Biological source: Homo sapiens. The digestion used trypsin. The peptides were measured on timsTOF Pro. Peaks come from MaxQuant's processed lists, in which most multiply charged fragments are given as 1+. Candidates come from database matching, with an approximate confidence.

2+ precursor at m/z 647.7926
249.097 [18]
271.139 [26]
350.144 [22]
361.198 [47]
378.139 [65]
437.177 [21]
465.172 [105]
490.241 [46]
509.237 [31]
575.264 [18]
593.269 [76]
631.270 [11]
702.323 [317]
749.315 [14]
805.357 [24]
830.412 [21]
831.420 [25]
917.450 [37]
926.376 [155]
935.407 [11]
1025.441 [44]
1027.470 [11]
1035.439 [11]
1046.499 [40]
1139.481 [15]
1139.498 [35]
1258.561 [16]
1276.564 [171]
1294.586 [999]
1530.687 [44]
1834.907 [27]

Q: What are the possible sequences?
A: [Gln->pyro-Glu]-QHESKPDEWR
Confidence: almost certain, 99%

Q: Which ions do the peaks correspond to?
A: 1294.586 is parent+ | 702.323 is y5+ | 465.172 is b4+ | 593.269 is b5+ | 378.139 is b3+ | 361.198 is y2+ | 490.241 is y3+ | 1046.499 is y8+ | 917.450 is y7+ | 805.357 is b7+ | 350.144 is a3+ | 830.412 is y6+ | 437.177 is a4+ | 249.097 is b2+ | 575.264 is b5-H2O+

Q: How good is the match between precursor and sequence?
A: The error is -2.4 ppm relative to the theoretical m/z of 647.7942.

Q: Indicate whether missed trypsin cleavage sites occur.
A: Count: 0.